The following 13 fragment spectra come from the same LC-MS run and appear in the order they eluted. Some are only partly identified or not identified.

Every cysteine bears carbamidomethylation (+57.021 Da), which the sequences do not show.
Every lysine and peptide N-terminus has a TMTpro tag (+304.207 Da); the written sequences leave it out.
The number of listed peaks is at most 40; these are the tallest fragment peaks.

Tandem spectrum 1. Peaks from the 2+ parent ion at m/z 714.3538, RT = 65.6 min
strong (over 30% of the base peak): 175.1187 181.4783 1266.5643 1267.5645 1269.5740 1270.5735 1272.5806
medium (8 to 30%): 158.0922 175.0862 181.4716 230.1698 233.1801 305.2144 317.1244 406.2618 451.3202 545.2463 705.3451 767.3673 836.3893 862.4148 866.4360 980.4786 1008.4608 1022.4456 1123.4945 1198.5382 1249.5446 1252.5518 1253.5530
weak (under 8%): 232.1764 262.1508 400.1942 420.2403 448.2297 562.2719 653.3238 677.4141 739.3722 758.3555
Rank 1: TCSNVNW(ox)AR
Match probability: 0.55
Fragment matches: y1-NH3 (158.0922) | y1 (175.1187) | whole tag (305.2144) | b1 (406.2618) | y3 (448.2297) | y4-NH3 (545.2463) | y4 (562.2719) | b3 (653.3238) | prec-H2O++ (705.3451) | a4 (739.3722) | y6-NH3 (758.3555) | b4 (767.3673) | y7 (862.4148) | b5 (866.4360) | b6 (980.4786) | y8 (1022.4456)

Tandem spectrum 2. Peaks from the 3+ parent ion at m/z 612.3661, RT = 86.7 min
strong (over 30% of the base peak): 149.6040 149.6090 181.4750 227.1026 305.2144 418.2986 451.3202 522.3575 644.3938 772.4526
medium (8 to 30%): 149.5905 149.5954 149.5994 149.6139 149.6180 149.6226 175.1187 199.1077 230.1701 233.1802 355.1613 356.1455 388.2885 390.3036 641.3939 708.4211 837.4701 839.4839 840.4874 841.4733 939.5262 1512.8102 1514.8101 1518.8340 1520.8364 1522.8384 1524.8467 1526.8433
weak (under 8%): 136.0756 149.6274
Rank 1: KQEAEW(kyn)K
Match probability: 0.40
Fragment matches: whole tag (305.2144) | y1 (451.3202) | y2 (641.3939) | y4 (841.4733)

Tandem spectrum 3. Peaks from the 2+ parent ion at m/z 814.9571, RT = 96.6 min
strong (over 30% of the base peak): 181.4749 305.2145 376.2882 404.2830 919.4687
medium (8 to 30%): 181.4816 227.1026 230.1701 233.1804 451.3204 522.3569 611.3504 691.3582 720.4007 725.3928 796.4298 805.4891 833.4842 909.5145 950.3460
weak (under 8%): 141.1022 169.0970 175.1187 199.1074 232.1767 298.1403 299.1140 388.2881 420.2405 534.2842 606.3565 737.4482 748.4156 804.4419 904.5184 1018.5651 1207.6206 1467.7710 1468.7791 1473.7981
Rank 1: VW(ox)NLANCK
Match probability: 0.90
Mods: oxidation on W2 | Monoisotopic mass: 1627.9001 Da | Error: -0.3 ppm | Intensity explained: 42% | From protein: Small ribosomal subunit protein RACK1 (RACK1, P63244) | Species: Homo sapiens
Fragment matches: whole tag (305.2145) | a1 (376.2882) | b1 (404.2830) | y1 (451.3204) | b2 (606.3565) | y2 (611.3504) | b3 (720.4007) | y3 (725.3928) | y4 (796.4298) | a4 (805.4891) | b4 (833.4842) | b5 (904.5184) | y5 (909.5145) | b6 (1018.5651)

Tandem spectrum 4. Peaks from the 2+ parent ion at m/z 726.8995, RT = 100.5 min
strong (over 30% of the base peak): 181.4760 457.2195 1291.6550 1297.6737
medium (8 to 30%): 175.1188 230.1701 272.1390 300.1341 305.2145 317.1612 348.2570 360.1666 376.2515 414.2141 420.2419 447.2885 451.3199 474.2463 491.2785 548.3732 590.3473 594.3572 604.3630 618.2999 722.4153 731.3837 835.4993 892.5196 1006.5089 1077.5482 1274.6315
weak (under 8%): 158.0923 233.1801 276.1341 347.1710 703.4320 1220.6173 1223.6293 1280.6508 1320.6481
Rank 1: AAFQLGSPW(ox)R
Match probability: 0.75
Fragment matches: y1-NH3 (158.0923) | y1 (175.1188) | whole tag (305.2145) | internal AFQ (347.1710) | a1 (348.2570) | y2-NH3 (360.1666) | b1 (376.2515) | b2 (447.2885) | y3-NH3 (457.2195) | y3 (474.2463) | b3 (594.3572) | y5 (618.2999) | b4 (722.4153) | y6 (731.3837) | b5 (835.4993) | b6 (892.5196) | y8 (1006.5089) | y9 (1077.5482)

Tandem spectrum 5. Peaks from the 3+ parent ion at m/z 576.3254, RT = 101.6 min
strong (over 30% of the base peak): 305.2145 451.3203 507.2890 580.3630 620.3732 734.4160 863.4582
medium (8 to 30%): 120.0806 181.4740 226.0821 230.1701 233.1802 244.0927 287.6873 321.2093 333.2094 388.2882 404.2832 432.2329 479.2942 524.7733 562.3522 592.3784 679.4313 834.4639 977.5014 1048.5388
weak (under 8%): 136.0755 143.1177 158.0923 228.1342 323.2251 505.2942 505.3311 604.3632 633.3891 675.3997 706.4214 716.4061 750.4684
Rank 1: W(ox)LNENAVEK
Match probability: 0.90
Mods: oxidation on W1 | Monoisotopic mass: 1725.9547 Da | Error: -0.2 ppm | Intensity explained: 76%
Fragment matches: internal NE-H2O (226.0821) | internal LN (228.1342) | internal NE (244.0927) | whole tag (305.2145) | y1 (451.3203) | a1 (479.2942) | b1 (507.2890) | y2-H2O (562.3522) | y2 (580.3630) | a2 (592.3784) | b2 (620.3732) | y3 (679.4313) | a3 (706.4214) | b3-H2O (716.4061) | b3 (734.4160) | y4 (750.4684) | b4 (863.4582) | b5 (977.5014) | b6 (1048.5388)

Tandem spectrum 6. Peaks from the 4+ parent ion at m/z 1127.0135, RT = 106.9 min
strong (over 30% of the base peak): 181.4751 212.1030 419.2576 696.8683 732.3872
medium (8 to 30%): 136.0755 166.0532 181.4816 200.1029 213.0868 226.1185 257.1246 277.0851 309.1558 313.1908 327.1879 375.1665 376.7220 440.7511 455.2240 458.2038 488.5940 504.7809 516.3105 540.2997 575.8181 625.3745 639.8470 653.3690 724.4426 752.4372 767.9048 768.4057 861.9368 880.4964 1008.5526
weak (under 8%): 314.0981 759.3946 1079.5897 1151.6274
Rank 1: NPHVQQAAQNAAMGAAQGAMNQPQTQYSATPNYTYSNEM(ox) at M+1
Match probability: 0.85
Mods: oxidation on M39 | Monoisotopic mass: 4503.0239 Da | Intensity explained: 73%
Fragment matches: Y immonium (136.0755) | y1 (166.0532) | internal QA (200.1029) | internal PN (212.1030) | internal QP (226.1185) | internal QQ (257.1246) | y2-H2O (277.0851) | b3++ (327.1879) | internal PNY (375.1665) | b4++ (376.7220) | b1 (419.2576) | b5++ (440.7511) | internal QPQT (455.2240) | b6++ (504.7809) | b2 (516.3105) | b7++ (540.2997) | b8++ (575.8181) | a3 (625.3745) | b9++ (639.8470) | b3 (653.3690) | b10++ (696.8683) | a4 (724.4426) | b11++ (732.3872) | b4 (752.4372) | b12-NH3++ (759.3946) | b12++ (767.9048) | b12++ iso1 (768.4057) | b14++ (861.9368) | b5 (880.4964) | b6 (1008.5526) | b7 (1079.5897)

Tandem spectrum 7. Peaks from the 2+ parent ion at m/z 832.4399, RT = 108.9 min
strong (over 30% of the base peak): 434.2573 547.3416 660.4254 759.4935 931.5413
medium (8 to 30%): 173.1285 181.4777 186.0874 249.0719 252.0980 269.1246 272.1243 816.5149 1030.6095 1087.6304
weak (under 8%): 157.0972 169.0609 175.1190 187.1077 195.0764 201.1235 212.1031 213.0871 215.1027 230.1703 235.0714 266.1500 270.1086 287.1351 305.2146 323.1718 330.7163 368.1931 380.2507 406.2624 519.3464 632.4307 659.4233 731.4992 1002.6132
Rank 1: EILVGDVGQTVDD
Match probability: 0.99
Mods: only the fixed ones | Monoisotopic mass: 1662.8637 Da | Error: +0.9 ppm | Intensity explained: 85% | Termini: one end was not made by the enzyme
Fragment matches: internal VG (157.0972) | internal TV-CO (173.1285) | internal GQ (186.0874) | internal DV-CO (187.1077) | internal TV (201.1235) | internal DV (215.1027) | y2 (249.0719) | internal GQT-H2O (269.1246) | internal VGD (272.1243) | internal GQT (287.1351) | whole tag (305.2146) | a1 (406.2624) | b1 (434.2573) | a2 (519.3464) | b2 (547.3416) | a3 (632.4307) | b3 (660.4254) | a4 (731.4992) | b4 (759.4935) | b5 (816.5149) | b6 (931.5413) | a7 (1002.6132) | b7 (1030.6095) | b8 (1087.6304)

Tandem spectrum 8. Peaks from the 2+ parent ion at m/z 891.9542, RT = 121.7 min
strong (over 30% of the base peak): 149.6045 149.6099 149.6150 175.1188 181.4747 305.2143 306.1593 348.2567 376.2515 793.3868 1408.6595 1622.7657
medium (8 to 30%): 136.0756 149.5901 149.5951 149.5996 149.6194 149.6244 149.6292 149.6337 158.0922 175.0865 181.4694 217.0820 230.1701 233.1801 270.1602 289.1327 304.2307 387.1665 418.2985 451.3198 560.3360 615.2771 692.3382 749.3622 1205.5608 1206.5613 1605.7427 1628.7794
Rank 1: APSW(ox)IDTGLSEMR
Match probability: 0.70
Fragment matches: y1-NH3 (158.0922) | y1 (175.1188) | y2-NH3 (289.1327) | whole tag (305.2143) | y2 (306.1593) | a1 (348.2567) | b1 (376.2515) | internal PSW(ox) (387.1665) | b3 (560.3360) | internal PSW(ox)ID (615.2771) | y6 (692.3382) | y7 (793.3868) | y10-H2O (1205.5608)

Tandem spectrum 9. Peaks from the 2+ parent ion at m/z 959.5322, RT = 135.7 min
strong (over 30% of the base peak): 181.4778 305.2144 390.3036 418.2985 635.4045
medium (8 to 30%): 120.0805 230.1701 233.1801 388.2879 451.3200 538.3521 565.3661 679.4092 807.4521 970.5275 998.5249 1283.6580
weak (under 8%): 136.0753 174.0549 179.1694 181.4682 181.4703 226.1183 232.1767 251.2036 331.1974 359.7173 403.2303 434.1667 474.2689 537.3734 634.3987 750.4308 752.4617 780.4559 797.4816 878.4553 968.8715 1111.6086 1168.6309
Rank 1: IFNTW(diox)LGDPSK
Match probability: 0.90
Mods: dioxidation on W5 | Monoisotopic mass: 1917.0493 Da | Error: +0.3 ppm | Intensity explained: 65%
Fragment matches: F immonium (120.0805) | whole tag (305.2144) | a1 (390.3036) | b1 (418.2985) | internal NTW(diox) (434.1667) | y1 (451.3200) | a2 (537.3734) | y2 (538.3521) | b2 (565.3661) | y3 (635.4045) | b3 (679.4092) | y4 (750.4308) | a4 (752.4617) | b4 (780.4559) | y5 (807.4521) | a5 (970.5275) | b5 (998.5249) | b6 (1111.6086) | b7 (1168.6309) | b8 (1283.6580)

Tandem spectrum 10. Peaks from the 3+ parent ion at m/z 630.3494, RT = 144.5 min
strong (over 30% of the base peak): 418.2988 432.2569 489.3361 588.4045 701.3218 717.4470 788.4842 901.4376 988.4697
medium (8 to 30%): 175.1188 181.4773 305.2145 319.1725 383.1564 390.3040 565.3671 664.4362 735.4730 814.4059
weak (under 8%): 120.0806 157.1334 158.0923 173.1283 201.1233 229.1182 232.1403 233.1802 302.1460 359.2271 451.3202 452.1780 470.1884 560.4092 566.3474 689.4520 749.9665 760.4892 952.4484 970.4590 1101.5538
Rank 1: LAVEALSSLD(-h2o)GDLSGR
Match probability: 0.45
Next best: LAVEALSSLDGD(-h2o)LSGR [0.45]
From protein: Creatine kinase B-type (Ckb, Q04447) | Species: Mus musculus
Fragment matches (first sequence): y1-NH3 (158.0923) | internal LS-CO (173.1283) | y1 (175.1188) | internal LS (201.1233) | internal VE (229.1182) | y2 (232.1403) | y3-NH3 (302.1460) | whole tag (305.2145) | y3 (319.1725) | internal LD(-h2o)GD (383.1564) | a1 (390.3040) | b1 (418.2988) | y4 (432.2569) | b2 (489.3361) | a3 (560.4092) | b3 (588.4045) | a4 (689.4520) | y7 (701.3218) | b4 (717.4470) | a5 (760.4892) | b5 (788.4842) | y8 (814.4059) | y9 (901.4376) | y10-H2O (970.4590) | y10 (988.4697) | y11 (1101.5538)

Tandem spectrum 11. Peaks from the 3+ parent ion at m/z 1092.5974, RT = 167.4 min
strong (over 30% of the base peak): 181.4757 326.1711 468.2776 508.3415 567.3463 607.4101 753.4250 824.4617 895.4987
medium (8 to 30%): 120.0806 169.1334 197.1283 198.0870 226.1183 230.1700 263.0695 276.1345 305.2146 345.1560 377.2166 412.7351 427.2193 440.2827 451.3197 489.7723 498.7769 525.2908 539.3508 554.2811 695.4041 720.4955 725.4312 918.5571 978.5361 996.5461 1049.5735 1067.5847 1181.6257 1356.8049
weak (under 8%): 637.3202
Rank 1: YVWAATAGGVFQ(deam)SITPIEIDMIVGK
Match probability: 0.75
Next best: YVWAATAGGVFQSITPIEIDMIVGK at M+1 [0.10]
From protein: Profilin-2 (PFN2, P35080) | Species: Homo sapiens
Fragment matches (first sequence): F immonium (120.0806) | whole tag (305.2146) | a1 (440.2827) | y1 (451.3197) | b1 (468.2776) | y2 (508.3415) | a2 (539.3508) | b2 (567.3463) | y3 (607.4101) | y4 (720.4955) | a3 (725.4312) | b3 (753.4250) | b4 (824.4617) | b5 (895.4987) | b6-H2O (978.5361) | b6 (996.5461) | b7-H2O (1049.5735) | b7 (1067.5847) | b9 (1181.6257)

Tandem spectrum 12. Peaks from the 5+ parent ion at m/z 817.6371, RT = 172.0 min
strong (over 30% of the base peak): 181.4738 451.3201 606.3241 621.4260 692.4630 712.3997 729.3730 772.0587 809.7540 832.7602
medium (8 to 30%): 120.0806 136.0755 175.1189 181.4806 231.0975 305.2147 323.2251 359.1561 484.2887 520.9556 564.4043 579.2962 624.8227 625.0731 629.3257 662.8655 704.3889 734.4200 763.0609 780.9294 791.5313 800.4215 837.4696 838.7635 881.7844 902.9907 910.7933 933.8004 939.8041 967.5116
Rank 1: DKDEDLVHIMEHDQLSFSSVTEQVAGLK at M+1
Match probability: 0.99
Mods: only the fixed ones | Monoisotopic mass: 4082.1452 Da | Intensity explained: 65% | From protein: Potassium channel subfamily K member 1 (Kcnk1, O08581) | Species: Mus musculus
Fragment matches: F immonium (120.0806) | internal TE (231.0975) | whole tag (305.2147) | internal TEQ (359.1561) | y1 (451.3201) | b3++ (484.2887) | b8+++ (520.9556) | y2 (564.4043) | b5++ (606.3241) | y3 (621.4260) | b6++ (662.8655) | y4 (692.4630) | b7++ (712.3997) | b13+++ (729.3730) | b14+++ (772.0587) | b8++ (780.9294) | y5 (791.5313) | b15+++ (809.7540) | b9++ (837.4696) | b16+++ (838.7635) | b10++ (902.9907) | b11++ (967.5116)

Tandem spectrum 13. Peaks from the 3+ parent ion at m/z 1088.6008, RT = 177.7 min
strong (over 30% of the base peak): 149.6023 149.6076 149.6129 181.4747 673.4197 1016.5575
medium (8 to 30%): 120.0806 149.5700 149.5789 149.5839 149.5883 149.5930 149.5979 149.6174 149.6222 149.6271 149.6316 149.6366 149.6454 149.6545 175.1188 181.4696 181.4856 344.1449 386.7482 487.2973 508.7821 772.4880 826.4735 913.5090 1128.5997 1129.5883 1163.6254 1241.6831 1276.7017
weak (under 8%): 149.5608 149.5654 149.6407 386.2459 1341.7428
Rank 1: TGPLVEDFLSSFQVVVLTNSPLEAQLR
Match probability: 0.90
Mods: only the fixed ones | Monoisotopic mass: 3262.7774 Da | Error: +1.0 ppm | Intensity explained: 30% | From protein: Ubiquitin-like modifier-activating enzyme 1 (Uba1, Q02053) | Species: Mus musculus | Termini: one end was not made by the enzyme
Fragment matches: F immonium (120.0806) | y1 (175.1188) | internal VED (344.1449) | y4 (487.2973) | b4 (673.4197) | b5 (772.4880) | y7 (826.4735) | y8 (913.5090) | b7 (1016.5575) | y10 (1128.5997) | b8 (1163.6254) | y11 (1241.6831) | b9 (1276.7017)

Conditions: The study's record names Homo sapiens and Mus musculus. Urea lysis, reduction and alkylation, methanol-chloroform precipitation, Lys-C/trypsin digestion, TMTpro 16-plex labelling, high-pH reverse-phase fractionation into 20 pooled fractions, LC-MS/MS on an Orbitrap Eclipse. Recorded for this sample: run type: fraction series; material: hippocampus; tmt channels: wild type and Crbn knockout mice (4 each); fraction: 10. The proteins underwent trypsin digestion. Fragmentation by HCD; spectra measured on Orbitrap Eclipse.